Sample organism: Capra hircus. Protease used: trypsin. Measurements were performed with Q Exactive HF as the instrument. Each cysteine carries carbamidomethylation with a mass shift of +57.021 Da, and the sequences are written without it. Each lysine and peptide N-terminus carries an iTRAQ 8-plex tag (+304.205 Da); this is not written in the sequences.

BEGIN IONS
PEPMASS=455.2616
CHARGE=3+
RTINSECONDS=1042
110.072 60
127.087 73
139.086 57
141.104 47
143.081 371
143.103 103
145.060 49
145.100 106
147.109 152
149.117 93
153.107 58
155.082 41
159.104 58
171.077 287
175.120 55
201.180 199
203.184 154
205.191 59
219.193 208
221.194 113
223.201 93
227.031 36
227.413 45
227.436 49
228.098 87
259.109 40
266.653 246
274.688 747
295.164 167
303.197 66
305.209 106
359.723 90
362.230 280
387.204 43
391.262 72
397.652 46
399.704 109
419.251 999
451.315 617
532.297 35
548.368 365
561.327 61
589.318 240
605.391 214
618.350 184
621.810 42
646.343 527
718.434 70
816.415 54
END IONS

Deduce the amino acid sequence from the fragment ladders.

Precursor m/z = 455.2616, charge = 3+, neutral mass = 1362.763 Da.

We read the y series from the C-terminus, starting from water plus a proton (19.018):
y1 451.315: +432.297 = K(+304.21)
y2 548.368: +97.053 = P
y3 605.391: +57.023 = G
y4 718.434: +113.043 = P(+15.99)
Remaining mass between the last y ion and MH+: 645.34 = an unassigned stretch

b series, read from the N-terminus, beginning at a proton (1.007):
b1 362.230: +361.223 = G with the terminal +304.21
b2 419.251: +57.021 = G
b3 532.297: +113.046 = P(+15.99)
b4 589.318: +57.021 = G
b5 646.343: +57.025 = G
b(n) 816.415: +170.072 = an unassigned stretch
From the last b ion up to MH+ less water: 529.34 = a gap that could be K(+304.21) + P

GGP[+15.9949]GGP[+15.9949]GPK, calculated mass 1362.772 Da, is the peptide that was matched.

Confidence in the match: 90%
Peak assignments:
127.087 GP-CO internal
143.081 GP[+15.9949]-CO internal
155.082 GP internal
171.077 GP[+15.9949] internal
228.098 GP[+15.9949]G internal
274.688 y2^2+
303.197 y3^2+
305.209 cleaved tag
359.723 y4^2+
362.230 b1
391.262 a2
419.251 b2
451.315 y1
532.297 b3
548.368 y2
561.327 a4
589.318 b4
605.391 y3
618.350 a5
646.343 b5
718.434 y4
816.415 b7